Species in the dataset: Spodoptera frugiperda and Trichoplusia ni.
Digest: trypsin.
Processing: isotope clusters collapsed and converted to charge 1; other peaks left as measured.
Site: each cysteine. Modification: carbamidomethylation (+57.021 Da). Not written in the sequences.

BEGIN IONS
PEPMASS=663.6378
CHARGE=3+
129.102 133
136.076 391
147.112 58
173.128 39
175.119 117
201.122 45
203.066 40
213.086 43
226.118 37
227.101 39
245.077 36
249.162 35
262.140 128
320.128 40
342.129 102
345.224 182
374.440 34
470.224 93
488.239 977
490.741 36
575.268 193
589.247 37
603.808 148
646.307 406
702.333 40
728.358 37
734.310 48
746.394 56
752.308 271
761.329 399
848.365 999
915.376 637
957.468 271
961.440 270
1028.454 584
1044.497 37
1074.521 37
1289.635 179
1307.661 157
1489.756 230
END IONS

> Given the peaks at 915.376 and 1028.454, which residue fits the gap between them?
They sit 113.078 apart, and that matches leucine or isoleucine (L/I) (residue mass 113.084).

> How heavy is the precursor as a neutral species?
1987.892 Da, which is the difference m/z − 1.00728 multiplied by 3.

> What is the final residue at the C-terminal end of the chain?
Lysine, written K.

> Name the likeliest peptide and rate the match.
SKDEEYYLLSDASPEDK (99%)

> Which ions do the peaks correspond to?
129.10 (y1-H2O), 136.08 (imm(Y)), 147.11 (y1), 173.13 (LS-CO internal), 201.12 (LS internal), 203.07 (SD internal), 227.10 (PE internal), 245.08 (DE internal), 262.14 (y2), 342.13 (PED internal), 470.22 (y4-H2O), 488.24 (y4), 575.27 (y5), 589.25 (b5), 646.31 (y6), 734.31 (b6-H2O), 752.31 (b6), 761.33 (y7), 848.37 (y8), 915.38 (b7), 961.44 (y9), 1028.45 (b8), 1074.52 (y10)

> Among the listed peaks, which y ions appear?
y1, y2, y4, y5, y6, y7, y8, y9 and y10.